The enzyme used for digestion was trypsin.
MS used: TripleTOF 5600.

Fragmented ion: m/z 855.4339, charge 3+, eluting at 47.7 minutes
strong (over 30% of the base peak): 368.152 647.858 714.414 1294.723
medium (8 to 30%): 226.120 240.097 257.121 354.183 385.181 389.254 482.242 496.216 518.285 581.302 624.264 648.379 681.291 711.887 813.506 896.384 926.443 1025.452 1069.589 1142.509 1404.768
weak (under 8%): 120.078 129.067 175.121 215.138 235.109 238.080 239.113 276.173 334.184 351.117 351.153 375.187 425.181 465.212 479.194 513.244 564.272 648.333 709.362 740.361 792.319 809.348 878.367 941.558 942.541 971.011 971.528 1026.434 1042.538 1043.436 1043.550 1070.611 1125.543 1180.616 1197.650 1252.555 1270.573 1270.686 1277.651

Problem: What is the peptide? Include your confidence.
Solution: (pyro)-QQQQQGQSFVQPQQQVPVEITR (prob. 99%)

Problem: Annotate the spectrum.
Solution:
* 175.12 = y1
* 389.25 = y3
* 518.29 = y4
* 714.41 = y6
* 941.56 = y8
* 1069.59 = y9
* 1197.65 = y10
* 1294.72 = y11
* 647.86 = y11++
* 711.89 = y12++
* 971.01 = y17++
* 240.10 = b2
* 368.15 = b3
* 496.22 = b4
* 624.26 = b5
* 681.29 = b6
* 809.35 = b7
* 896.38 = b8
* 1043.44 = b9
* 1142.51 = b10
* 1270.57 = b11
* 1180.62 = y10-NH3
* 1404.77 = y12-H2O
* 479.19 = b4-NH3
* 792.32 = b7-NH3
* 878.37 = b8-H2O
* 1025.45 = b9-H2O
* 1026.43 = b9-NH3
* 1252.56 = b11-H2O
* 215.14 = internal-IT
* 226.12 = internal-QP
* 235.11 = internal-SF
* 257.12 = internal-QQ
* 385.18 = internal-QQQ
* 513.24 = internal-QQQQ
* 581.30 = internal-PQQQV
* 120.08 = immonium F

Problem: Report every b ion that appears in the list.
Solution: b2, b3, b4, b5, b6, b7, b8, b9, b10 and b11.

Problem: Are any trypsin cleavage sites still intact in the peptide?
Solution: Missed sites: 0.